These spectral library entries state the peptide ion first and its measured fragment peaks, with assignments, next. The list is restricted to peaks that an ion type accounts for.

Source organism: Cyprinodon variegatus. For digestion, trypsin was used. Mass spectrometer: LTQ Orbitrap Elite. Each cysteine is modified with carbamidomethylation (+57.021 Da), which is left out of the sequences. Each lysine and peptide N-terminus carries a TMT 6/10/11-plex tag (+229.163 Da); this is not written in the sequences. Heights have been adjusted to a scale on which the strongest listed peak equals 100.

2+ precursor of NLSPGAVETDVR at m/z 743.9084
112.087 2 Imm-R-NH3
155.082 3 PG internal
158.092 6 y1-NH3
175.119 31 y1
217.082 3 TD internal
226.119 10 PGA internal
230.171 34 intact tag
257.161 8 y2-NH3
274.188 100 y2
313.150 5 SPGA internal
316.218 13 a1
325.188 5 PGAV internal
344.213 46 b1
372.188 4 y3-NH3
429.303 17 a2
454.229 4 PGAVE internal
457.298 21 b2
490.262 7 y4
516.335 6 a3
526.320 3 b3-H2O
544.329 31 b3
619.304 4 y5
698.402 14 b5
741.447 8 a6
769.439 18 b6
846.432 3 y8
868.507 3 b7
926.458 5 y9-NH3
943.484 23 y9
1030.517 11 y10
1143.597 10 y11
1486.798 15 precursor
Assignment confidence: high, 99%

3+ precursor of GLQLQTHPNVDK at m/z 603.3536
110.071 100 Imm-H
230.170 89 intact tag
287.192 9 b1
372.281 6 a2
376.276 48 y1
400.276 25 b2
491.302 29 y2
500.341 12 a3
528.334 73 b3
590.371 16 y3
613.419 6 a4
641.417 33 b4
704.414 17 y4
741.480 11 a5
769.477 47 b5
801.466 60 y5
842.529 11 a6
870.523 12 b6
Assignment confidence: high, 99%